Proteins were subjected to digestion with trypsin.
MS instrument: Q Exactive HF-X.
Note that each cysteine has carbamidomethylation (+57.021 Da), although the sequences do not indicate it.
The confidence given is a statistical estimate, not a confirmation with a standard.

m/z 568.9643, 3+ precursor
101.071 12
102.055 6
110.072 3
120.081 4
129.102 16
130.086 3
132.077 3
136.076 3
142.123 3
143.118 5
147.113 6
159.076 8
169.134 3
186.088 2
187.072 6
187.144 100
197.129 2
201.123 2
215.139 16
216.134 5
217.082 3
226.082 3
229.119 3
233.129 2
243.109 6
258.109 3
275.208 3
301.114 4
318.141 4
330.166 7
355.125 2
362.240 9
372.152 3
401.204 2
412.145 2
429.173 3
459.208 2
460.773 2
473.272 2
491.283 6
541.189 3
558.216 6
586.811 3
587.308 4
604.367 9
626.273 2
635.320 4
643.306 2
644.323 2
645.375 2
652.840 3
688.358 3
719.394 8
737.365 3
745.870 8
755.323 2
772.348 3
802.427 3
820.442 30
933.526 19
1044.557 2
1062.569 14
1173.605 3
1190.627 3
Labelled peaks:
- 101.071: imm. Q
- 102.055: imm. E
- 129.102: y1-H2O+
- 130.086: y1-NH3+
- 147.113: y1+
- 159.076: int. DA-CO
- 186.088: int. AN
- 187.072: int. DA
- 187.144: a2+
- 197.129: b2-H2O+
- 201.123: int. LD-CO
- 215.139: b2+
- 216.134: int. SK
- 217.082: int. TD
- 229.119: int. LD
- 243.109: int. NQ
- 258.109: int. QE
- 275.208: y2+
- 301.114: int. DAN
- 330.166: b3+
- 362.240: y3+
- 372.152: int. NQE
- 401.204: b4+
- 429.173: int. DANQ
- 459.208: int. EITD
- 473.272: y4-H2O+
- 491.283: y4+
- 586.811: y10-H2O++
- 587.308: y10-NH3++
- 604.367: y5+
- 626.273: b6-NH3+
- 643.306: b6+
- 644.323: y11-NH3++
- 652.840: y11++
- 688.358: y12++
- 719.394: y6+
- 737.365: y13-NH3++
- 745.870: y13++
- 755.323: b7-NH3+
- 772.348: b7+
- 820.442: y7+
- 933.526: y8+
- 1044.557: y9-H2O+
- 1062.569: y9+
- 1173.605: y10-NH3+
- 1190.627: y10+
Call: TLDANQEITDLESKK
Confidence: 90%
Other candidates: -
Molecular formula: C71H121N19O29
Calculated mass: 1703.8578 Da
Precursor error: +7.8 ppm
Explained intensity: 87%
Backbone bonds with an ion: 13 of 14
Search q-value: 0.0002